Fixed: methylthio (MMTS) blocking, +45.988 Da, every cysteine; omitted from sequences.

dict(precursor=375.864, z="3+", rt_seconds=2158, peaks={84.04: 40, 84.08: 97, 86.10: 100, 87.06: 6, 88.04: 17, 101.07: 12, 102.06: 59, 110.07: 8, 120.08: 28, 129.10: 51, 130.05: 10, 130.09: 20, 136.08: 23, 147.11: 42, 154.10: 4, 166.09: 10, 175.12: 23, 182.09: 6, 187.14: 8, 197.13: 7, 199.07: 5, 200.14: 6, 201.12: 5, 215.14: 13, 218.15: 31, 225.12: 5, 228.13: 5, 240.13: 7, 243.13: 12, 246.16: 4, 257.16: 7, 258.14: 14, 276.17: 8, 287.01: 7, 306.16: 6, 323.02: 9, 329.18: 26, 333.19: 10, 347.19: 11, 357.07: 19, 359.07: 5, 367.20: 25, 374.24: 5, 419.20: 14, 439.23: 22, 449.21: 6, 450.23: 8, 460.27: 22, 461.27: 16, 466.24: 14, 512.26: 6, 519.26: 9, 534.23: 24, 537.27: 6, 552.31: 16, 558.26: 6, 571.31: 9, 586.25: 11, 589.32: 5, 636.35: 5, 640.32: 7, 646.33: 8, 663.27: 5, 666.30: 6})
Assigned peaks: 147.11 [y1 +K] | 218.15 [y2 +A] | 347.19 [y3 +E] | 460.27 [y4 +L] | 589.32 [y5 +E] | 450.23 [b4] | 537.27 [b5 +S] | 666.30 [b6 +E] | 129.10 [y1-18] | 130.09 [y1-17] | 200.14 [y2-18] | 201.12 [y2-17] | 329.18 [y3-18] | 571.31 [y5-18] | 519.26 [b5-18] | 84.04 [immonium E-18] | 84.08 [immonium K-17] | 86.10 [immonium L/I] | 102.06 [immonium E] | 136.08 [immonium Y]
Peptide call: KYTGSELEAK
Probability correct: 0.99
Could also be: none found
Mods: none; Formula: C49H80N12O18; Matched intensity: 55%; Backbone bonds with an ion: 6 of 9; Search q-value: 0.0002; Residues whose order the peaks leave open: K1-G4

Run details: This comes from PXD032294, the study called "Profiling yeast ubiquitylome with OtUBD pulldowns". The origin of the sample is Saccharomyces cerevisiae. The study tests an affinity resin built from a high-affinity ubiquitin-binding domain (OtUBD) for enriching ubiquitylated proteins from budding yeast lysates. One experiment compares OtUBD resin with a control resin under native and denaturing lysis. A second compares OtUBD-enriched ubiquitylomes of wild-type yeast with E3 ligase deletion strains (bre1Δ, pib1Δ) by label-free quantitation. The sample: material: whole cell lysate, affinity pulldown eluate; medium: YPD; time: mid-exponential phase. Digestion protease: trypsin. The experiment used Q Exactive as its mass spectrometer.